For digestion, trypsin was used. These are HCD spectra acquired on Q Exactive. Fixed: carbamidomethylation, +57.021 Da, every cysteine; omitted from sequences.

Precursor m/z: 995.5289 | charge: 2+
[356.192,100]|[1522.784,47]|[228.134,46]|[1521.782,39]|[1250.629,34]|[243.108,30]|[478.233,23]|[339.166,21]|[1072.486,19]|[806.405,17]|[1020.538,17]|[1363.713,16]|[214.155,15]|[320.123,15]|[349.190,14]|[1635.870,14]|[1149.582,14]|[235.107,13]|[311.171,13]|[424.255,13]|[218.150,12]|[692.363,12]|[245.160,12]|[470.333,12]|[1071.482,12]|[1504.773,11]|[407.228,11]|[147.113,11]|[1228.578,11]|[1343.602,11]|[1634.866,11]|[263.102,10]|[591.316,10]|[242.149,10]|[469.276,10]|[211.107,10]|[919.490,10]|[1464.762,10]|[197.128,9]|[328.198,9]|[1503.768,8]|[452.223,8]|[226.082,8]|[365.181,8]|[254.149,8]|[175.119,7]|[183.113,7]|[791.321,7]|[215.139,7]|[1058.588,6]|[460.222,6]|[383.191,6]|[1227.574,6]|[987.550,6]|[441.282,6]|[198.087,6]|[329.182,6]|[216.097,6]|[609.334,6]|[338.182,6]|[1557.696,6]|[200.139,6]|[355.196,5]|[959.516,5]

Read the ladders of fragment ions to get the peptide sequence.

The precursor's neutral mass is 1989.043 Da, given m/z 995.5289 and charge 2+.

The y ladder begins at 19.018 (water plus a proton) and is read from the C-terminus:
y1 147.113: +128.095 = K
y2 218.150: +71.037 = A
y3 349.190: +131.040 = M
y4 478.233: +129.043 = E
y5 591.316: +113.083 = L/I
y6 692.363: +101.047 = T
y7 806.405: +114.042 = N
y8 919.490: +113.085 = L/I
y9 1020.538: +101.048 = T
y10 1149.582: +129.044 = E
y11 1250.629: +101.047 = T
y12 1363.713: +113.084 = L/I
y13 1464.762: +101.049 = T
y14 1521.782: +57.020 = G
y15 1634.866: +113.084 = L/I
Delta mass, final y ion to intact peptide (MH+): 355.18 = residues left unassigned

In the b series, reading runs from the N-terminus and begins at a proton (1.007):
b2 228.134: +227.127 = tentatively A + R, or L/I + N, or Q + V, order unknown
b3 356.192: +128.058 = Q
b4 469.276: +113.084 = L/I

From these steps alone: [227.127]QLGTLTETLNTLEMAK. L is written for L/I.

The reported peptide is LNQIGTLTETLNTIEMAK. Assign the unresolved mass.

Gap 227.127 -> LN (227.127)
Peptide mass: 1989.045 Da (calculated).

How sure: 0.99
Peaks accounted for:
mz,ion
147.113,y1
218.150,y2
349.190,y3
478.233,y4
591.316,y5
692.363,y6
806.405,y7
919.490,y8
1020.538,y9
1149.582,y10
1250.629,y11
1363.713,y12
1464.762,y13
1521.782,y14
1634.866,y15
228.134,b2
356.192,b3
469.276,b4
460.222,y4-H2O
1503.768,y14-H2O
211.107,b2-NH3
338.182,b3-H2O
339.166,b3-NH3
609.334,b6-H2O
200.139,a2
328.198,a3
441.282,a4
197.128,internal TL-H2O
198.087,internal NT-H2O
214.155,internal QI-CO
215.139,internal TL
216.097,internal NT
242.149,internal QI
243.108,internal NQ
311.171,internal TLN-H2O
329.182,internal TLN
1504.773,y14-H2O M+1
1522.784,y14 M+1
1635.870,y15 M+1